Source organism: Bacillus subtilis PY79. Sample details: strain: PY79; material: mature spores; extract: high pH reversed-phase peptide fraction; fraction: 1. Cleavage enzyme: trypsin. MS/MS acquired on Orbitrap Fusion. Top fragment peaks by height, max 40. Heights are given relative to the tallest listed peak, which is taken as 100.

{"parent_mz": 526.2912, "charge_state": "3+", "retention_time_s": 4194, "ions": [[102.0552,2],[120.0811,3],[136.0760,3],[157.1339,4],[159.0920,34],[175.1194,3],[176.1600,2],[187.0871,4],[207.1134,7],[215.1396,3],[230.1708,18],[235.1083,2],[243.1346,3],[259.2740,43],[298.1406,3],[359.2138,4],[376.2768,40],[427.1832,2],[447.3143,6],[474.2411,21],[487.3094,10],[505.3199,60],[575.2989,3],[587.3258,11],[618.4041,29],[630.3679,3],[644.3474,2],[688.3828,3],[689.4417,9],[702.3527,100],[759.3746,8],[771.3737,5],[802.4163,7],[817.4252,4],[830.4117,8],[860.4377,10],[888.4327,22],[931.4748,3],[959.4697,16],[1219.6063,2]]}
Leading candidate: [TMT6plex]-EDLDWAIEK[TMT6plex] [99%]
Mods: a TMT 6/10/11-plex tag on the N-terminus and a TMT 6/10/11-plex tag on K9 | Calculated monoisotopic mass: 1575.8550 Da | Mass error: -2.1 ppm | Explained intensity: 75% | Backbone bonds with an ion: 8 of 8 | Species: Bacillus subtilis | Order not fixed by the main ion series: none
Fragment assignments: 102.0552 (imm(E)); 159.0920 (imm(W)); 215.1396 (int IE-CO); 230.1708 (whole tag); 243.1346 (int IE); 359.2138 (b_1); 376.2768 (y_1); 474.2411 (b_2); 487.3094 (y_2-H2O); 505.3199 (y_2); 587.3258 (b_3); 618.4041 (y_3); 689.4417 (y_4); 702.3527 (b_4); 860.4377 (a_5); 888.4327 (b_5); 931.4748 (a_6); 959.4697 (b_6)